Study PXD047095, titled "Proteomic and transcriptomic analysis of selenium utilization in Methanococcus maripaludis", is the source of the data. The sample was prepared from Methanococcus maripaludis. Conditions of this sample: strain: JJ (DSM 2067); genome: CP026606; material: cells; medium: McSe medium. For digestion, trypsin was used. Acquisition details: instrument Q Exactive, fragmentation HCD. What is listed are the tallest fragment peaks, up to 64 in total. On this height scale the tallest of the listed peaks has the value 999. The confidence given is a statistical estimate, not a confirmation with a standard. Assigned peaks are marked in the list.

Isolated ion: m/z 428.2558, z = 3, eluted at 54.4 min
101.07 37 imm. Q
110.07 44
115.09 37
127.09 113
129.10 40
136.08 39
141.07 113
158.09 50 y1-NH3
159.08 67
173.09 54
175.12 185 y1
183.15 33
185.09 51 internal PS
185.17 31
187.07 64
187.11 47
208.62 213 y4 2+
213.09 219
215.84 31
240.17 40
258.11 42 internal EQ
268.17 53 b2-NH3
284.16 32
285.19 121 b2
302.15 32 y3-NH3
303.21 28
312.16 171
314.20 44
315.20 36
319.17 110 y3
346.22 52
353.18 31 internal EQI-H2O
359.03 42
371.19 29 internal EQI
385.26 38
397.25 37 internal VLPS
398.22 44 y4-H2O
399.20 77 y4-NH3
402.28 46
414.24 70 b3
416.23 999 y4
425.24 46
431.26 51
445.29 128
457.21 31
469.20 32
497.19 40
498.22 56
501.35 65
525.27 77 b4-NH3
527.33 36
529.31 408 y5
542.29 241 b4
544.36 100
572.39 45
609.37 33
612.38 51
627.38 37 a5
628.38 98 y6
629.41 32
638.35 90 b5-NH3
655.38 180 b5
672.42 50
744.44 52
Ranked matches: {"LK[+43.0058]EQIVLPSGR": "80%", "[+43.0058]-LKEQIVLPSGR": "10%"}
Protein match: Large ribosomal subunit protein uL1 (rpl1, Q6M0L0) | Location: 44-54 | Organism: Methanococcus maripaludis | Precursor neutral mass: 1281.746 Da